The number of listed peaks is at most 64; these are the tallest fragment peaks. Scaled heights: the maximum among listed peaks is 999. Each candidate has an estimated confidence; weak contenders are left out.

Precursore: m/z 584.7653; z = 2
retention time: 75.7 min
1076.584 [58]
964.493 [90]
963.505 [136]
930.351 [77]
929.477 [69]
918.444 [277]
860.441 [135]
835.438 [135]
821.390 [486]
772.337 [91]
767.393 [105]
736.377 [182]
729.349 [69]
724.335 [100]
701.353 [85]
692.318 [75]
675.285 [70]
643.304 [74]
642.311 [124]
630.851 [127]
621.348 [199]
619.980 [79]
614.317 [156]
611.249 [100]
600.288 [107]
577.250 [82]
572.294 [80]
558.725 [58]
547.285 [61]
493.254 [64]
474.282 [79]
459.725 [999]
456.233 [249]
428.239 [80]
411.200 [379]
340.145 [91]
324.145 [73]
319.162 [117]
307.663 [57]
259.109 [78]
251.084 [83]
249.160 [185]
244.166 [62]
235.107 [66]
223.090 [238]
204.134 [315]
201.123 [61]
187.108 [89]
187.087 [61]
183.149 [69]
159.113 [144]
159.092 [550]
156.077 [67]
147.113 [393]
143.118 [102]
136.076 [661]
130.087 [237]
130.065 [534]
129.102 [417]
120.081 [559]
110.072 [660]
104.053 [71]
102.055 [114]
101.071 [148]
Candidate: FCPPLCTMEK (prob. 99%)
Modifications: none
Formula: C51H81N11O14S3
Precursor error: +2.9 ppm
Explained intensity: 39%
Bonds covered: 5 of 9
Protein match: Isobutyryl-CoA dehydrogenase, mitochondrial (Acad8, Q9D7B6)
Protein positions: 143-152
Protein's organism: Mus musculus
Neutral mass: 1167.516 Da
Ion assignments:
459.725	y8^2
120.081	Imm-F
821.390	y7
129.102	y1-H2O
147.113	y1
411.200	y7^2
918.444	y8
223.090	a2
130.087	y1-NH3
102.055	Imm-E
611.249	y5
724.335	y6
251.084	b2
104.053	Imm-M
675.285	PLCTME internal
Looks chimeric with: RGGAGGWSPSDSDHYQWLQVDFGNRK/5 at m/z 584.88, with b6 456.233, y4 474.282, y5 621.348, b7 642.311, y6 736.377, y7 835.438, y8 963.505, y9 1076.584

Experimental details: Sampled organism(s): Mus musculus. The sample: strain: C57BL/10J; extract: SDS lysate, MED FASP LysC and trypsin digest. The proteins underwent trypsin digestion. Note that the data were acquired on Q Exactive HF with HCD fragmentation.